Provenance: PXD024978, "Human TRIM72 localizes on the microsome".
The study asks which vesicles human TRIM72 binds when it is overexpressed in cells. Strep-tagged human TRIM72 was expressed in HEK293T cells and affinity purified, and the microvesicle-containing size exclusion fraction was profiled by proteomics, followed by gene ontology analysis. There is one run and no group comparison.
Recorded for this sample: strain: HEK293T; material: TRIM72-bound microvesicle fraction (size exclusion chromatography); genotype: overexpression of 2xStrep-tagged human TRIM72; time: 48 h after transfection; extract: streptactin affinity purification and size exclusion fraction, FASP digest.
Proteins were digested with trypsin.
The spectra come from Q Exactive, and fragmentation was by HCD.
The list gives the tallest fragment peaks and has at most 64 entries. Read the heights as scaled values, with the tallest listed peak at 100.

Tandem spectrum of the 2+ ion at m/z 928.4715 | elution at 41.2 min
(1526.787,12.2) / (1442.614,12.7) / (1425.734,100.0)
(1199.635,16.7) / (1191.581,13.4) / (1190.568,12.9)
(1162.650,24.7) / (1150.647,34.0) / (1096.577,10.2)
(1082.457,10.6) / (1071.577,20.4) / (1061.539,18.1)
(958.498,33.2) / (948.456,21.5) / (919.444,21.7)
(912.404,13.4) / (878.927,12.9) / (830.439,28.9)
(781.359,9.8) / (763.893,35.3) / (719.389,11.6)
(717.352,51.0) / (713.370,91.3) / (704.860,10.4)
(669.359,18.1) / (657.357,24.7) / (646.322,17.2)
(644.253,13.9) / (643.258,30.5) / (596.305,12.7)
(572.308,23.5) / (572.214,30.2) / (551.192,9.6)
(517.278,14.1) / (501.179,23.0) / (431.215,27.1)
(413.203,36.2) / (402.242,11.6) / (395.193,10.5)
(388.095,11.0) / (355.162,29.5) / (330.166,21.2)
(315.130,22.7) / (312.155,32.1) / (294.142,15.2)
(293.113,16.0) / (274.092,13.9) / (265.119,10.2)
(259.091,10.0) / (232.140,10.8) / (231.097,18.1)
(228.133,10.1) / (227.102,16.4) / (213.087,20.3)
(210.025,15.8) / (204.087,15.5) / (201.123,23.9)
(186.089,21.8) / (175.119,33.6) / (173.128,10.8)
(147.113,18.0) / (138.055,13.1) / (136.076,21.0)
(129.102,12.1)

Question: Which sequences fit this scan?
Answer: ETVTPEQLQIAEDNLR (0.99)

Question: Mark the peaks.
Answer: 173.128: internal TV-CO, 175.119: y1, 201.123: internal TV, 213.087: b2-H2O, 227.102: internal PE, 228.133: internal NL, 231.097: b2, 312.155: b3-H2O, 330.166: b3, 355.162: internal PEQ, 402.242: y3, 413.203: b4-H2O, 431.215: b4, 517.278: y4, 596.305: internal PEQLQ, 646.322: y5, 704.860: y12-NH3²⁺, 713.370: y12²⁺, 717.352: y6, 763.893: y13²⁺, 830.439: y7, 958.498: y8, 1071.577: y9, 1199.635: y10, 1425.734: y12, 1526.787: y13